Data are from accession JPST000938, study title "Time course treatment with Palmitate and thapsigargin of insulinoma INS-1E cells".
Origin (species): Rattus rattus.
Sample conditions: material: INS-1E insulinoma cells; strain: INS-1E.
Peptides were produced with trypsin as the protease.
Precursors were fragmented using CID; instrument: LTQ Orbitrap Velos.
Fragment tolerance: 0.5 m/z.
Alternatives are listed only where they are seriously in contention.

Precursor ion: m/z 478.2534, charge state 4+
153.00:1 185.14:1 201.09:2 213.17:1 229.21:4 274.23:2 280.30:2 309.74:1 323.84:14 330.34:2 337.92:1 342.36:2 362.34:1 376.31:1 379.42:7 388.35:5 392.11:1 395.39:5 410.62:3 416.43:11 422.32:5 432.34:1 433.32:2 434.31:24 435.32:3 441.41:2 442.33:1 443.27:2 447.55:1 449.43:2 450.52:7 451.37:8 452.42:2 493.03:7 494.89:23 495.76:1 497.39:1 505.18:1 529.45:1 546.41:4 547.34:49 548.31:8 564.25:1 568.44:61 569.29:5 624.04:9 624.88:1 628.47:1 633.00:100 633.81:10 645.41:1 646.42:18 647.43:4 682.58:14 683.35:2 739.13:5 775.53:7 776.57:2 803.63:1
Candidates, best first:
* [iTRAQ8plex]-ELVEFAQDDDRLR | 99%
Theoretical neutral mass: 1908.9848 Da
Precursor mass error: -0.2 ppm
Matched intensity: 79%
Neutral mass: 1908.984 Da
Order not shown by the fragments: A6-Q7, D8-R13
Assignments: 633.00 (y10(2+)); 568.44 (y9(2+)); 547.34 (b2); 434.31 (b1); 494.89 (y8(2+)); 646.42 (b3); 323.84 (b3(2+)); 682.58 (y11(2+)); 416.43 (y10-H2O(3+)); 624.04 (y10-H2O(2+)); 548.31 (b2 isotope); 775.53 (b4); 493.03 (y12(3+)); 395.39 (y6(2+)); 422.32 (y10(3+)); 739.13 (y12(2+)); 647.43 (b3 isotope); 435.32 (b1 isotope); 776.57 (b4 isotope)